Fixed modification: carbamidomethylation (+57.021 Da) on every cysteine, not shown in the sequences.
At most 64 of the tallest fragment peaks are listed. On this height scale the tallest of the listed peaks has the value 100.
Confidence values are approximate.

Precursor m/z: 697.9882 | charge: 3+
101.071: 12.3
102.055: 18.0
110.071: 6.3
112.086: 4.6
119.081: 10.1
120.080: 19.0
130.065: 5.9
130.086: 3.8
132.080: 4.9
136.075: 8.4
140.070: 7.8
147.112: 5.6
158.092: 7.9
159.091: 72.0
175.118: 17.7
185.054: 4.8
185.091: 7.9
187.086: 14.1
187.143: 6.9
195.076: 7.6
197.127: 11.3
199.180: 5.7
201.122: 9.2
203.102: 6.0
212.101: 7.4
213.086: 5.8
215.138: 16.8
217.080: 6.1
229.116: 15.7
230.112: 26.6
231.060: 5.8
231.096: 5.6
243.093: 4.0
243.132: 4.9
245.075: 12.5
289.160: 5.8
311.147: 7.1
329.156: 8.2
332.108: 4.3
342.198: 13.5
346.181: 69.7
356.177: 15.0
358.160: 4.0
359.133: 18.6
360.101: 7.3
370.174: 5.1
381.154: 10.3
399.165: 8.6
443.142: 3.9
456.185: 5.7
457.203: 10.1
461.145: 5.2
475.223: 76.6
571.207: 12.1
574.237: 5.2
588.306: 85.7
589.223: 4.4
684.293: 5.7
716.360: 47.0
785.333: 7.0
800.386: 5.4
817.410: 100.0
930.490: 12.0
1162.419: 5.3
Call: ETWGDLTDDEITQLEGNR
How sure: confident
Modified residues: none | Elemental formula: C87H134N24O36 | Error: +1.7 ppm | Share of listed intensity explained: 80% | Bonds covered: 10 of 17 | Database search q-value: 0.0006 | Measured neutral mass: 2090.943 Da
Peak assignments:
y1+	175.118
y2+	289.160
y3+	346.181
y4+	475.223
y5+	588.306
y6+	716.360
y7+	817.410
y8+	930.490
b2+	231.096
b5+	589.223
y1-NH3+	158.092
y3-NH3+	329.156
y7-NH3+	800.386
b2-H2O+	213.086
b3-H2O+	399.165
b4-H2O+	456.185
b5-H2O+	571.207
b6-H2O+	684.293
b7-H2O+	785.333
a1+	102.055
a2+	203.102
internal LT-CO	187.143
internal LT-H2O	197.127
internal DL-CO	201.122
internal TQ-H2O	212.101
internal LT	215.138
internal TD	217.080
internal DL	229.116
internal TQ	230.112
internal DD	231.060
internal EI	243.132
internal DE	245.075
internal TDD	332.108
internal DEI	358.160
internal WGD	359.133
internal DDE	360.101
internal TDDE	461.145
Q immonium	101.071
R-NH3 immonium	112.086
W immonium	159.091

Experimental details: Digest: trypsin. Recorded on Q Exactive. Fragments with a clear isotope pattern were recalculated as singly charged ions.